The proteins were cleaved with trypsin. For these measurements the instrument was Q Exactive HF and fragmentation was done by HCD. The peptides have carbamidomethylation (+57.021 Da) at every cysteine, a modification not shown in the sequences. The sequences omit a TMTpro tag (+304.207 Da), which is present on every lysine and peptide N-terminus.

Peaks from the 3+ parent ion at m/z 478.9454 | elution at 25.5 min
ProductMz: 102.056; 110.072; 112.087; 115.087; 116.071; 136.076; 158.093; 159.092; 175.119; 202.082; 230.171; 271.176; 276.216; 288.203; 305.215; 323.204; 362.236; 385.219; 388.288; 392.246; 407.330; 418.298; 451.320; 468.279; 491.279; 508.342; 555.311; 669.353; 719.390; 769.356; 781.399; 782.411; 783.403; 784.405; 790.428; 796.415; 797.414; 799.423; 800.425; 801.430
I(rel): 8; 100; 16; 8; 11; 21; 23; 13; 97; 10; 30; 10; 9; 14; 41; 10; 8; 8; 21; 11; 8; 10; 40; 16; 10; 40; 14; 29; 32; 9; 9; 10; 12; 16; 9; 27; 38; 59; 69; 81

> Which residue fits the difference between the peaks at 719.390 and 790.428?
For a gap of 71.038, the match is alanine (A), with residue mass 71.037.

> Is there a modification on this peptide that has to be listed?
None to report.

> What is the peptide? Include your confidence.
1. LGEDAHGK	0.99

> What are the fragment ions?
Imm-H: 110.072
tag ion: 305.215
y1: 451.320
y2: 508.342
b4: 719.390
b1: 418.298
y3++: 323.204
b5: 790.428
Imm-E: 102.056

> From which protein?
Ribokinase (RBSK, A1A6H3), residues 128 to 135 (shared; other genes: 3).

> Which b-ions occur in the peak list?
b1, b4 and b5.

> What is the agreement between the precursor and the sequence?
The error is +1.4 ppm, given a calculated m/z of 478.9447.